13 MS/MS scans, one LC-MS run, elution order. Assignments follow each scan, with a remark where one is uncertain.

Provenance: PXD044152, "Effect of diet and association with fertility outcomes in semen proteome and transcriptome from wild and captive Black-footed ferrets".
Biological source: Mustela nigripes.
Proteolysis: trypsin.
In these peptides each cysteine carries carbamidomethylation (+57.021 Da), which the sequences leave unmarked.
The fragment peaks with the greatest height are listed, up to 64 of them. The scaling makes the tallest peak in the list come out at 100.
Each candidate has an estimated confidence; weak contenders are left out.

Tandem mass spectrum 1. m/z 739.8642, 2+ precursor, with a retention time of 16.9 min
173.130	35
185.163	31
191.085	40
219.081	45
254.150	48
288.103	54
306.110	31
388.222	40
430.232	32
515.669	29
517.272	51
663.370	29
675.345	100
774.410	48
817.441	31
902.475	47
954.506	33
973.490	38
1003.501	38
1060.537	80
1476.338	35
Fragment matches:
mz,ion
517.272,y5
675.345,y7 +GT
774.410,y8 +V
902.475,y9 +Q
1003.501,y10 +T
1060.537,y11 +G
219.081,b2 +SM
306.110,b3 +S
288.103,b3-H2O
191.085,a2
Potential peptides:
- SMSIGTQVGTPTSGR, 99%
Formula: C59H103N19O23S
Calculated monoisotopic mass: 1477.7195 Da
Residues whose order the peaks leave open: S1-M2, G9-T10, P11-R15

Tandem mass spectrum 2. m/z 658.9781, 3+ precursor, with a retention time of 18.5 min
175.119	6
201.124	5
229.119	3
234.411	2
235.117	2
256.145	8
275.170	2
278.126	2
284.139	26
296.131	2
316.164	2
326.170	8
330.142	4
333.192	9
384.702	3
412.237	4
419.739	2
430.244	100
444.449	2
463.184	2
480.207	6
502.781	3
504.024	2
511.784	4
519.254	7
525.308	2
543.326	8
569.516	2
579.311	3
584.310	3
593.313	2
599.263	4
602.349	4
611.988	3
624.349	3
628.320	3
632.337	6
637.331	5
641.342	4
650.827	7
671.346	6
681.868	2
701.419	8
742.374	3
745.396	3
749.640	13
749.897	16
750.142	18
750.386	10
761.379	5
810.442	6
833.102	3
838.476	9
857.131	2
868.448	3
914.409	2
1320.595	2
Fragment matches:
mz,ion
175.119,y1 +R
519.254,y4 +TQD
632.337,y5 +L
761.379,y6 +E
330.142,b3 +NSQ
637.331,b6-NH3
Potential peptides:
- NSQVPKDEEWELTQDR via the M+1 peak, 90%
Formula: C83H128N24O32
Calculated monoisotopic mass: 1972.9126 Da
Residues whose order the peaks leave open: N1-Q3, V4-W10, T13-D15

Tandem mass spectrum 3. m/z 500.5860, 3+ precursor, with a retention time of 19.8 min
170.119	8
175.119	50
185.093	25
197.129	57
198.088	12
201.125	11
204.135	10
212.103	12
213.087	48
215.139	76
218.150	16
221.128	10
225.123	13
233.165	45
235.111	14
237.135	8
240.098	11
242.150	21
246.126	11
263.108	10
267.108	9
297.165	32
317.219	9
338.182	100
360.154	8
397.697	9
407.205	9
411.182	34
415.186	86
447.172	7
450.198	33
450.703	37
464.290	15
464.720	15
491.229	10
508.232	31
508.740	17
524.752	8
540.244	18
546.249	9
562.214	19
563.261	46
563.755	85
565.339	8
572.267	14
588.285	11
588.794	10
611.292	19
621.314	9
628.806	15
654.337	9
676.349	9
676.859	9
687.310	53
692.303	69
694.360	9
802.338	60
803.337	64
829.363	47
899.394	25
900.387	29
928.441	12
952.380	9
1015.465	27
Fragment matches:
mz,ion
175.119,y1 +R
563.261,y4 +CID
692.303,y5 +E
829.363,y6 +H
415.186,y6 2+
928.441,y7 +V
464.720,y7 2+
1015.465,y8 +S
508.232,y8 2+
572.267,y9 2+ +Q
628.806,y10 2+ +L
563.755,y9-NH3 2+
676.349,y11-H2O 2+
225.123,b2-H2O
540.244,b9-NH3 2+
215.139,a2
Potential peptides:
- EILQSVHECIDR via the M+1 peak, 99%
Formula: C62H103N19O22S
Calculated monoisotopic mass: 1497.7246 Da
Residues whose order the peaks leave open: E1-I2, C9-D11

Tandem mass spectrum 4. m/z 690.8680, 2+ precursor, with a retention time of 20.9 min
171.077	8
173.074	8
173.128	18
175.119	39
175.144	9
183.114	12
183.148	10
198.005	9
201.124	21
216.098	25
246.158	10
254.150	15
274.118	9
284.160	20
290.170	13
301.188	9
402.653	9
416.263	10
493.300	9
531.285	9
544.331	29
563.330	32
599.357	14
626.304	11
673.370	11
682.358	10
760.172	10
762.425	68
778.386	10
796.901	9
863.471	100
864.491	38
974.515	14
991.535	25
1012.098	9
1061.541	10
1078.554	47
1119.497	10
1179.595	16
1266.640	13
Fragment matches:
mz,ion
175.119,y1 +R
416.263,y3 +QI
563.330,y4 +F
762.425,y6 +AQ
863.471,y7 +T
991.535,y8 +Q
1078.554,y9 +S
1179.595,y10 +T
1266.640,y11 +S
201.124,b2 +LS
974.515,y8-NH3
1061.541,y9-NH3
183.114,b2-H2O
284.160,b3-H2O
173.128,a2
216.098,int(SQ)
Potential peptides:
- LSTSQTAQFQIR via the M+1 peak, 99%
Formula: C59H98N18O20
Calculated monoisotopic mass: 1378.7205 Da
Residues whose order the peaks leave open: A7-Q8, Q10-I11

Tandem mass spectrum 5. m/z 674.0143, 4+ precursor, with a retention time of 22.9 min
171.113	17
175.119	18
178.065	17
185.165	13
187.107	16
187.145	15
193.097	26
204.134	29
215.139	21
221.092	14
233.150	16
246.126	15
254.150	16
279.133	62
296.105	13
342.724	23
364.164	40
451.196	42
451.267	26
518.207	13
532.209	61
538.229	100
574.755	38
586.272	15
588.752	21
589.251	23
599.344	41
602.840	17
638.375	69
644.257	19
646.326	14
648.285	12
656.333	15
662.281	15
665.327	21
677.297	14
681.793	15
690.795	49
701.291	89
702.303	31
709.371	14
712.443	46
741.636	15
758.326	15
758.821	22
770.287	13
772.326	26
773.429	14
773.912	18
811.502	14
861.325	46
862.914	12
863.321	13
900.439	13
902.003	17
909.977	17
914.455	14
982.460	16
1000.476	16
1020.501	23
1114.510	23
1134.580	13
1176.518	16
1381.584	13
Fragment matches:
mz,ion
204.134,y2 +GK
364.164,y3 +C
451.196,y4 +S
538.229,y5 +S
701.291,y6 +Y
861.325,y7 +C
532.209,b8 2+
588.752,b9 2+ +I
662.281,b10 2+ +F
690.795,b11 2+ +G
772.326,b12 2+ +Y
187.107,y2-NH3
681.793,b11-H2O 2+
589.251,b9 2+ isotope
Potential peptides:
- KCQFHSDCIFGYECCYSSCGK, 99%
Formula: C112H161N31O37S5
Calculated monoisotopic mass: 2692.0273 Da
Residues whose order the peaks leave open: K1-C8, E13-C14, G20-K21

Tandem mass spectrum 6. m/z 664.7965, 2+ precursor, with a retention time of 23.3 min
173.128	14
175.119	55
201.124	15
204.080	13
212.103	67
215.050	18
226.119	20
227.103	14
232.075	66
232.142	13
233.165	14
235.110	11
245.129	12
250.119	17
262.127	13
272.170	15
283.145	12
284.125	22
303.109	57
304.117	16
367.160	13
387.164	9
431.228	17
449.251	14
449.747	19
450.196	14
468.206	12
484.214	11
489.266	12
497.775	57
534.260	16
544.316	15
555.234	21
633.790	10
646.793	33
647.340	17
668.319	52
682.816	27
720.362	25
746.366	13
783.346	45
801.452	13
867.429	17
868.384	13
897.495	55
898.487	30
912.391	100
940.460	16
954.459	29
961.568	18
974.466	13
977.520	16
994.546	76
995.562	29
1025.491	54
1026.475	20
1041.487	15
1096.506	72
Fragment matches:
mz,ion
175.119,y1 +R
232.142,y2 +G
555.234,y4 +YC
668.319,y5 +I
783.346,y6 +D
912.391,y7 +E
1096.506,y9 +AI
232.075,b2 +AC
303.109,b3 +A
204.080,a2
Potential peptides:
- ACAIEDIYCGR via the M+1 peak, 99%
Formula: C54H86N16O19S2
Calculated monoisotopic mass: 1326.5697 Da
Residues whose order the peaks leave open: A1-C2, Y8-C9

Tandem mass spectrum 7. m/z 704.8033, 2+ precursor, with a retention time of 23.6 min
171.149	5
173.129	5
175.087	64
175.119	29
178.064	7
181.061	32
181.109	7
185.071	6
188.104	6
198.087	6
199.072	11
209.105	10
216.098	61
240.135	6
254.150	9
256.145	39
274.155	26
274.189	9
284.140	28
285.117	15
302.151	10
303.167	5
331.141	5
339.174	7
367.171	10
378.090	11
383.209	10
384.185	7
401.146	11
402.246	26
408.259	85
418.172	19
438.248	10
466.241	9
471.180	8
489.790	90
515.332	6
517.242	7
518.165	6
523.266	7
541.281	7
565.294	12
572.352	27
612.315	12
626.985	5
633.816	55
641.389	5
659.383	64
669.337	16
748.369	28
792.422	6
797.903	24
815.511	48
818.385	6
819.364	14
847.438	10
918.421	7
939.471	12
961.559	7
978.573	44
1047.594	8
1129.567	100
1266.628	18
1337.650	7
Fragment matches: none
Potential peptides: unassigned

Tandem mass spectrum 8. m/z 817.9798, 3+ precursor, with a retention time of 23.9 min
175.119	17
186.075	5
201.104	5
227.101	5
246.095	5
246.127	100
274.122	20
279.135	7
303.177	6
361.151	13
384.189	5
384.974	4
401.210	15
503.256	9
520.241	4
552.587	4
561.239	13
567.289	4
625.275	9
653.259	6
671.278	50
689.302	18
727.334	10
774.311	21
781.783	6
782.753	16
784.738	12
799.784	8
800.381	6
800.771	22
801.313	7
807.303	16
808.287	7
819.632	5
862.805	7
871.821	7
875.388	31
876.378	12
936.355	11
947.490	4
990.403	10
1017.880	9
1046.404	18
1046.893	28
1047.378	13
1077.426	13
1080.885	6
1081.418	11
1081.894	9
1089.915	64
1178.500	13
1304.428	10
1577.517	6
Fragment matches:
mz,ion
175.119,y1 +R
401.210,y3 +PE
561.239,y4 +C
689.302,y5 +Q
875.388,y6 +W
990.403,y7 +D
1077.426,y8 +S
807.303,y12 2+
871.821,y13 2+ +E
936.355,y14 2+ +E
1017.880,y15 2+ +Y
1046.404,y16 2+ +G
1089.915,y17 2+ +S
274.122,b2 +CL
361.151,b3 +S
384.189,y3-NH3
1080.885,y17-H2O 2+
246.127,a2
227.101,int(EP)
Potential peptides:
- CLSGYEEPECQSDWQCPER and a sodium ion in place of a proton (+21.982 Da), position not fixed by the fragments, 90%

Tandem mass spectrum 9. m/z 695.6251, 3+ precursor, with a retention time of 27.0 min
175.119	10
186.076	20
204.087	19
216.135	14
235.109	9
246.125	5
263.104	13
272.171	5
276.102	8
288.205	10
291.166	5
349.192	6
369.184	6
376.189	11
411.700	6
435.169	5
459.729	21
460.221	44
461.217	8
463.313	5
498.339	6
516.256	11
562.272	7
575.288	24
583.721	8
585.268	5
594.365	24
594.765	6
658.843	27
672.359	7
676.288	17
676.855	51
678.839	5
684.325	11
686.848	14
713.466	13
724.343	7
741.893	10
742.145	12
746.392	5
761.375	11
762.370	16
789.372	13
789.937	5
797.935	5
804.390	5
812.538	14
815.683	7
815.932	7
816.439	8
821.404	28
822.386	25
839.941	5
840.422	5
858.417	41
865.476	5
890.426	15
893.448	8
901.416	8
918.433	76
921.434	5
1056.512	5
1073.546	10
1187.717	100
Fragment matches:
mz,ion
175.119,y1 +R
288.205,y2 +L
724.343,y5 +FCE
821.404,y6 +P
918.433,y7 +P
459.729,y7 2+
583.721,b9 2+
901.416,y7-NH3
Potential peptides:
- NCHCHVGWDPPFCELR via the M+1 peak, 30%
- N(deam)CHCHVGWDPPFCELR, 10%
The 1 Da shift has two readings: isotope or deamidation.

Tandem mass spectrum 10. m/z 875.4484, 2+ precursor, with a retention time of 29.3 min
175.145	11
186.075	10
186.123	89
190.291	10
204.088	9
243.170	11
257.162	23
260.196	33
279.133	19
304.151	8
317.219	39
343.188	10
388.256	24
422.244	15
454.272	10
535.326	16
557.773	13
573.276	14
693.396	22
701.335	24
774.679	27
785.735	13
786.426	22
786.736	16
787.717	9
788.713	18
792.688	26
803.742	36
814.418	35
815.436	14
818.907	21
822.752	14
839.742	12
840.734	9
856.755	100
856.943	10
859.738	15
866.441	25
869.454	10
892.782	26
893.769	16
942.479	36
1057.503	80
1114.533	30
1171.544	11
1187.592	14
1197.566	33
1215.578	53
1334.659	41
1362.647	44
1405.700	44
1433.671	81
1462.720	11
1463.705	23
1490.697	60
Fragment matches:
mz,ion
260.196,y2 +KI
317.219,y3 +G
388.256,y4 +A
535.326,y5 +F
693.396,y7 +GT
343.188,b2 +RW
573.276,b4 +TE
701.335,b5 +Q
814.418,b6 +I
942.479,b7 +Q
1057.503,b8 +N(deam)
1114.533,b9 +G
557.773,b9 2+
1215.578,b10 +T
1362.647,b11 +F
1433.671,b12 +A
1490.697,b13 +G
243.170,y2-NH3
1197.566,b10-H2O
786.426,a6
1334.659,a11
866.441,parent-H2O 2+
186.123,int(GK)
257.162,int(AGK)
Potential peptides:
- RWTEQIQN(deam)GTFAGKI, 99%
Formula: C78H120N22O24
Calculated monoisotopic mass: 1748.8846 Da
Residues whose order the peaks leave open: R1-W2, T3-E4, K14-I15

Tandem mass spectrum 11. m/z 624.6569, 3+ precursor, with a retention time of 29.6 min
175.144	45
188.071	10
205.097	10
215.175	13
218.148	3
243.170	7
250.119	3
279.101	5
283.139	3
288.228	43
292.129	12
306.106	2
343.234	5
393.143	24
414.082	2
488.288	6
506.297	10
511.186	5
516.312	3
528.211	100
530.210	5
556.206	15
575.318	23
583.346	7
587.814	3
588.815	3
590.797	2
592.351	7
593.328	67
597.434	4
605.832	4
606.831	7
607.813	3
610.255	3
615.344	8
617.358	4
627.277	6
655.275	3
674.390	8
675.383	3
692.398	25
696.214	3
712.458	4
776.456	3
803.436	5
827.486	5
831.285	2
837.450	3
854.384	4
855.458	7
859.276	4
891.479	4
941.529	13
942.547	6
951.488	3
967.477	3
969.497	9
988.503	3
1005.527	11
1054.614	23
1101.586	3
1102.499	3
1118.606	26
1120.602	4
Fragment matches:
mz,ion
218.148,y2 +AK
516.312,y6
617.358,y7 +T
803.436,y8 +W
854.384,b8
Potential peptides:
- GVMLSHDNITWTAGAVAK via the M+1 peak, 75%

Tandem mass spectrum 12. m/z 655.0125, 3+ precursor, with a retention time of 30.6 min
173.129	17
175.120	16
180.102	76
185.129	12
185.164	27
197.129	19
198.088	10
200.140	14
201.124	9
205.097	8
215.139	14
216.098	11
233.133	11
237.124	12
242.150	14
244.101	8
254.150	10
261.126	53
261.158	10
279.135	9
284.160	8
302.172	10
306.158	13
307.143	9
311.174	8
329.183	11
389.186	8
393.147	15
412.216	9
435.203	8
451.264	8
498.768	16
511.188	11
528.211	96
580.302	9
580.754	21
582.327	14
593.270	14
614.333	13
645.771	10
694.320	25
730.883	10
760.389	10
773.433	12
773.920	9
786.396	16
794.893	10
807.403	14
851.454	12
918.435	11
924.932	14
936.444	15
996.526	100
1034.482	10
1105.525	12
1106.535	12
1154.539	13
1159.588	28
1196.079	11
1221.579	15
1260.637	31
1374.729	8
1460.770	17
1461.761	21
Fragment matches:
mz,ion
307.143,y2 +CK
614.333,y5 +PPL
996.526,y8 +PER
498.768,y8 2+
1159.588,y9 +Y
580.302,y9 2+
1260.637,y10 +T
1460.770,y12 +SL
730.883,y12 2+
851.454,y14 2+ +LQ
261.126,b2 +IM(ox)
197.129,b2-CH4SO
233.133,a2
284.160,int(SLT-H2O)
302.172,int(SLT)
311.174,int(LQS-H2O)
329.183,int(LQS)
389.186,int(M(ox)LQ)
1461.761,y12 isotope
Potential peptides:
- IM(ox)LQSLTYPERPPLCK via the M+1 peak, 90%
Formula: C87H144N22O25S2
Calculated monoisotopic mass: 1961.0114 Da
Residues whose order the peaks leave open: I1-M2, L3-Q4, S5-L6, P9-R11, P12-L14, C15-K16

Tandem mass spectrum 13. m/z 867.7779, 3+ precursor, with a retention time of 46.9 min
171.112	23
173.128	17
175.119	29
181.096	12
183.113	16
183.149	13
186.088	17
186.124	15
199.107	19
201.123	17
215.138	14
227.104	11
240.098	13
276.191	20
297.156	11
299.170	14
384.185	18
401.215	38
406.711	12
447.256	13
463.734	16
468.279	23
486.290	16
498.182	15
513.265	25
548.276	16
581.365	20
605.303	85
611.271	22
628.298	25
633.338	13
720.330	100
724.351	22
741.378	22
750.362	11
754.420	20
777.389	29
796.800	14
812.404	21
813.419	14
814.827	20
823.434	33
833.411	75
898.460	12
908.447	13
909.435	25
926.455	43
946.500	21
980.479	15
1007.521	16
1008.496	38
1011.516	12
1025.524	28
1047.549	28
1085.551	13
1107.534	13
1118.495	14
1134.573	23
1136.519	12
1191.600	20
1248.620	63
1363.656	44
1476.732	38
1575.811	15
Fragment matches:
mz,ion
175.119,y1 +R
401.215,y3 +PE
548.276,y4 +F
605.303,y5 +G
720.330,y6 +N(deam)
833.411,y7 +I
946.500,y8 +L
1047.549,y9 +T
1134.573,y10 +S
1191.600,y11 +G
1248.620,y12 +G
1363.656,y13 +D
1476.732,y14 +L
1575.811,y15 +V
628.298,b5
741.378,b6 +L
812.404,b7 +A
926.455,b8 +N
1025.524,b9 +V
384.185,y3-NH3
240.098,b2-NH3
498.182,b4-NH3
611.271,b5-NH3
724.351,b6-NH3
908.447,b8-H2O
909.435,b8-NH3
1007.521,b9-H2O
1008.496,b9-NH3
898.460,a8
186.088,int(AN)
199.107,int(PE-CO)
215.138,int(TL)
227.104,int(PE)
299.170,int(LAN)
Potential peptides:
- QQEELLANVVLDGGSTLIN(deam)GFPER via the M+1 peak, 90%
Formula: C113H182N30O40
Calculated monoisotopic mass: 2599.3130 Da
Residues whose order the peaks leave open: Q1-L5, P22-E23